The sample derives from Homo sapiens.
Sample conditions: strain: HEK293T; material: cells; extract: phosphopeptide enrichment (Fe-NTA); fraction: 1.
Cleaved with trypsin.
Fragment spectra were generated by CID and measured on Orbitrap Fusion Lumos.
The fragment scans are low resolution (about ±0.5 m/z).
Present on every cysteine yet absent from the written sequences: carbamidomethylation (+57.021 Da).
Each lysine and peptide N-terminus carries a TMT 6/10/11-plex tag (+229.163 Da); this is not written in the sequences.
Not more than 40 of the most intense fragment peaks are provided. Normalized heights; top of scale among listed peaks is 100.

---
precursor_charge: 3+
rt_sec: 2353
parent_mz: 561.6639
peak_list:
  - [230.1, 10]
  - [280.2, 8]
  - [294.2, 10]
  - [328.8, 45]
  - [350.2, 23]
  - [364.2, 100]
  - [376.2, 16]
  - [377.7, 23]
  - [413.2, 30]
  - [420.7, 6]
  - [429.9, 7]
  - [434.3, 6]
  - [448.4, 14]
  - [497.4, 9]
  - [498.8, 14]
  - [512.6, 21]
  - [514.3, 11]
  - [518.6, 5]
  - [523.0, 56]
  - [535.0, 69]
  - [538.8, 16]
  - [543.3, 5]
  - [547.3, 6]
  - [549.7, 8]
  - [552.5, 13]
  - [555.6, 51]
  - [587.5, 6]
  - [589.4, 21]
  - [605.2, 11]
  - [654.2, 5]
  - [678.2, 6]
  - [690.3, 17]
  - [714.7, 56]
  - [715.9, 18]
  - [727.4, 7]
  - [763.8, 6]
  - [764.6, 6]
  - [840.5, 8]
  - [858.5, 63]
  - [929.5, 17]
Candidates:
1. KS(ph)APATGGVK	confident
Theoretical neutral mass: 1681.9737 Da; Share of listed intensity explained: 61%; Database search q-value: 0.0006; Observed mass: 1681.970 Da; Order not shown by the fragments: P4-A5, G7-V9
Fragment assignments: y1 (376.2); y4 (589.4); y5 (690.3); y7 (858.5); y7²⁺ (429.9); y8 (929.5); b1 (587.5); b1²⁺ (294.2); b2²⁺ (377.7); b5²⁺ (497.4); b9²⁺ (654.2); y3-H2O (514.3); y7-H2O (840.5); y7-H2O²⁺ (420.7); b2-H3PO4²⁺ (328.8); b3-H3PO4 (727.4); b3-H3PO4²⁺ (364.2); b5-H3PO4²⁺ (448.4); b6-H3PO4²⁺ (498.8); b6-H2O²⁺ (538.8); b3²⁺ or b4-H3PO4²⁺ (413.2); b8²⁺ or b9-H3PO4²⁺ (605.2); precursor-H2O³⁺ (555.6)